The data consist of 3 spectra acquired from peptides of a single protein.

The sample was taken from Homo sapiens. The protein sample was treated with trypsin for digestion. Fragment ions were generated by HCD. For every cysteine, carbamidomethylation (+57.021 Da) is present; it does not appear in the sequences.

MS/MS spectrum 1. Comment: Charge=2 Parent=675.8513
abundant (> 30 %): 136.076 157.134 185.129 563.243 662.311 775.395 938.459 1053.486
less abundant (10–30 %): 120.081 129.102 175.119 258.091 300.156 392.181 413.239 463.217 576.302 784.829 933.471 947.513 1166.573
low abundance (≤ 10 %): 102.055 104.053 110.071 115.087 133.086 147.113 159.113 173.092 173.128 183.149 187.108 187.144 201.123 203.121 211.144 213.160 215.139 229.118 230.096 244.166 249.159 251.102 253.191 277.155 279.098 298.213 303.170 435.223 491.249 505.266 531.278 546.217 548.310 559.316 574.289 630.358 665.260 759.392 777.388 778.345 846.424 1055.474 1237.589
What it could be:
- LALDYIVPCMR 99%
Peak labels:
m/z 175.119: y(1)+
m/z 563.243: y(4)+
m/z 662.311: y(5)+
m/z 775.395: y(6)+
m/z 938.459: y(7)+
m/z 1053.486: y(8)+
m/z 1166.573: y(9)+
m/z 185.129: b(2)+
m/z 298.213: b(3)+
m/z 413.239: b(4)+
m/z 576.302: b(5)+
m/z 546.217: y(4)-NH3+
m/z 157.134: a(2)+
m/z 548.310: a(5)+
m/z 201.123: internal LD-CO
m/z 213.160: internal IV
m/z 229.118: internal LD
m/z 230.096: internal PC-CO
m/z 249.159: internal YI-CO
m/z 251.102: internal DY-CO
m/z 258.091: internal PC
m/z 277.155: internal YI
m/z 279.098: internal DY
m/z 300.156: internal ALD
m/z 392.181: internal LDY
m/z 463.217: internal ALDY
m/z 491.249: internal DYIV
m/z 505.266: internal LDYI
m/z 104.053: imm(M)
m/z 136.076: imm(Y)

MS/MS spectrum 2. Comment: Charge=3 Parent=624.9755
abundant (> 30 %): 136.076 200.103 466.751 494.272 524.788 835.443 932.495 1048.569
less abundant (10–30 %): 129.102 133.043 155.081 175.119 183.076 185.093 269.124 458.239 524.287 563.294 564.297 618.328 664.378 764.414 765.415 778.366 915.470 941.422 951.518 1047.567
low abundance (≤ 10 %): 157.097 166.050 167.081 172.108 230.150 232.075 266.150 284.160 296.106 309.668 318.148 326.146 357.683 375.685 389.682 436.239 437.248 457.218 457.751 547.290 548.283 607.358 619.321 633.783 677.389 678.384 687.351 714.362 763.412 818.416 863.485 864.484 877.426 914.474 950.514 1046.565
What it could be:
- TKAM(+15.99)VACYPGNGLGYVR 99%
Peak labels:
m/z 175.119: y(1)+
m/z 437.248: y(3)+
m/z 494.272: y(4)+
m/z 607.358: y(5)+
m/z 664.378: y(6)+
m/z 835.443: y(8)+
m/z 932.495: y(9)+
m/z 466.751: y(9)++
m/z 548.283: y(10)++
m/z 230.150: b(2)+
m/z 547.290: b(5)+
m/z 618.328: b(6)+
m/z 309.668: b(6)++
m/z 778.366: b(7)+
m/z 389.682: b(7)++
m/z 941.422: b(8)+
m/z 633.783: b(12)++
m/z 818.416: y(8)-NH3+
m/z 915.470: y(9)-NH3+
m/z 458.239: y(9)-NH3++
m/z 284.160: b(3)-NH3+
m/z 714.362: b(7)-CH4SO+
m/z 877.426: b(8)-CH4SO+
m/z 155.081: internal PG
m/z 232.075: internal AC
m/z 269.124: internal PGN
m/z 318.148: internal AM(+15.99)V
m/z 326.146: internal PGNG
m/z 133.043: imm(C(cam))
m/z 136.076: imm(Y)

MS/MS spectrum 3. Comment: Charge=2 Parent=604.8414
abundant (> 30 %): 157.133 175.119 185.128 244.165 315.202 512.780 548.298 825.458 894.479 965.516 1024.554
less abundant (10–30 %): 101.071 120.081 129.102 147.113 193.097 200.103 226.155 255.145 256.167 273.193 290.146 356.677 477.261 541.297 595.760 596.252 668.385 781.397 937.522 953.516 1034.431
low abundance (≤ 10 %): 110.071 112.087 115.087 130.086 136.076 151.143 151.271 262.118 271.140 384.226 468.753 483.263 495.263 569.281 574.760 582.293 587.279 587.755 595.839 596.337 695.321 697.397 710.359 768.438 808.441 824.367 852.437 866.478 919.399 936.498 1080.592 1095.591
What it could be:
- LAAQGARPEAPK 99%
Peak labels:
m/z 147.113: y(1)+
m/z 244.165: y(2)+
m/z 315.202: y(3)+
m/z 541.297: y(5)+
m/z 697.397: y(6)+
m/z 768.438: y(7)+
m/z 825.458: y(8)+
m/z 953.516: y(9)+
m/z 477.261: y(9)++
m/z 1024.554: y(10)+
m/z 512.780: y(10)++
m/z 1095.591: y(11)+
m/z 548.298: y(11)++
m/z 185.128: b(2)+
m/z 256.167: b(3)+
m/z 384.226: b(4)+
m/z 668.385: b(7)+
m/z 894.479: b(9)+
m/z 965.516: b(10)+
m/z 483.263: b(10)++
m/z 129.102: y(1)-H2O+
m/z 130.086: y(1)-NH3+
m/z 226.155: y(2)-H2O+
m/z 936.498: y(9)-NH3+
m/z 468.753: y(9)-NH3++
m/z 157.133: a(2)+
m/z 937.522: a(10)+
m/z 595.839: precursor-H2O++
m/z 200.103: internal AQ
m/z 271.140: internal AAQ
m/z 101.071: imm(Q)
m/z 112.087: imm(R-NH3)

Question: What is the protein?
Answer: Prolyl hydroxylase EGLN2 (EGLN2, Q96KS0).

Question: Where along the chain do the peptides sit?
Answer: LAAQGARPEAPK (107-118), LALDYIVPCMR (177-187), TKAMVACYPGNGLGYVR (280-296).

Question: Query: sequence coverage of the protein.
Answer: Sequence coverage: 40/407 residues, 10%.